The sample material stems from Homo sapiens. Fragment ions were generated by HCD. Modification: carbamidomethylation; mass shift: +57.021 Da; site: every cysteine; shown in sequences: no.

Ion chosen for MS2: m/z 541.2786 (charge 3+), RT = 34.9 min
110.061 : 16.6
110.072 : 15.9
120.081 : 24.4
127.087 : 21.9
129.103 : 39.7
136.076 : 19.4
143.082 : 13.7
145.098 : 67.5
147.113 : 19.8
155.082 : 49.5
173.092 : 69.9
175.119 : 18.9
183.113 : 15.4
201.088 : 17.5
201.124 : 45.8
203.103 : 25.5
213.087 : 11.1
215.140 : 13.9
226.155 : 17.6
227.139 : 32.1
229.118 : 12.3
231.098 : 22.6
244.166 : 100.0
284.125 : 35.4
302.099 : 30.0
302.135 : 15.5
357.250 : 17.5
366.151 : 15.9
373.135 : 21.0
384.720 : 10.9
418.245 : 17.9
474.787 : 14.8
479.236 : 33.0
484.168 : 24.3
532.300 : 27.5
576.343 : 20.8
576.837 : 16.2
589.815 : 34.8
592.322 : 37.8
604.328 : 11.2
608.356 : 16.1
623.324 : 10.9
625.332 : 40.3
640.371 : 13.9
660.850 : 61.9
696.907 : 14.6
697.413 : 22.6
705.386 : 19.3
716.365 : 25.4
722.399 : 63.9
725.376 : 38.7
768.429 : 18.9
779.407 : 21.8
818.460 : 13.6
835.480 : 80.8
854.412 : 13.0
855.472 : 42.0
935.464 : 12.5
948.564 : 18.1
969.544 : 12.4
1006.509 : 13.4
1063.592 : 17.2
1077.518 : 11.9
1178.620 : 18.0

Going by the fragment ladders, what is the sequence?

Neutral mass 1620.814 Da (precursor m/z 541.2786, 3+).

With water plus a proton (19.018) as the starting point, the y ladder from the C-terminus reads:
y1 147.113: +128.095 = K
y2 244.166: +97.053 = P
y3 357.250: +113.084 = L/I
y5 608.356: +251.106 = a mass that would fit H + N
y6 722.399: +114.043 = N
y7 835.480: +113.081 = L/I
y8 948.564: +113.084 = L/I
y9 1063.592: +115.028 = D
y10 1178.620: +115.028 = D
Remainder from the last y ion to MH+: 443.20 = an open gap

b ladder from the N-terminus, baseline proton = 1.007:
b2 173.092: +172.085 = a mass that would fit A + T
b3 302.135: +129.043 = E

The complement of y 1178.620 lies 142.07 from b 302.135: perhaps A + A

So far the sequence reads {172.085}E{142.07}DDLLN{251.106}LPK, with masses in place of the unread parts. Each L may be isoleucine.

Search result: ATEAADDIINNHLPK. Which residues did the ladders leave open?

Gap 172.085 -> AT (172.085)
Gap 142.07 -> AA (142.074)
Gap 251.106 -> NH (251.102)
Whole peptide: calculated 1620.811 Da, measured 1620.814.

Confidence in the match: 99%
Explained peaks: imm. H at 110.072 | y1-H2O at 129.103 | internal AA at 143.082 | a2 at 145.098 | y1 at 147.113 | b2-H2O at 155.082 | b2 at 173.092 | internal EA at 201.088 | internal DI-CO at 201.124 | internal TE-CO at 203.103 | internal TE-H2O at 213.087 | y2-H2O at 226.155 | y2-NH3 at 227.139 | internal DI at 229.118 | internal TE at 231.098 | y2 at 244.166 | b3-H2O at 284.125 | internal ADD at 302.099 | b3 at 302.135 | y3 at 357.250 | internal NNH at 366.151 | internal AADD at 373.135 | y7^2 at 418.245 | y8^2 at 474.787 | internal INNH at 479.236 | y9^2 at 532.300 | y10^2 at 589.815 | y5 at 608.356 | y11^2 at 625.332 | y12^2 at 660.850 | y13-H2O^2 at 716.365 | y6 at 722.399 | y13^2 at 725.376 | y7-NH3 at 818.460 | y7 at 835.480 | y8 at 948.564 | y9 at 1063.592 | y10 at 1178.620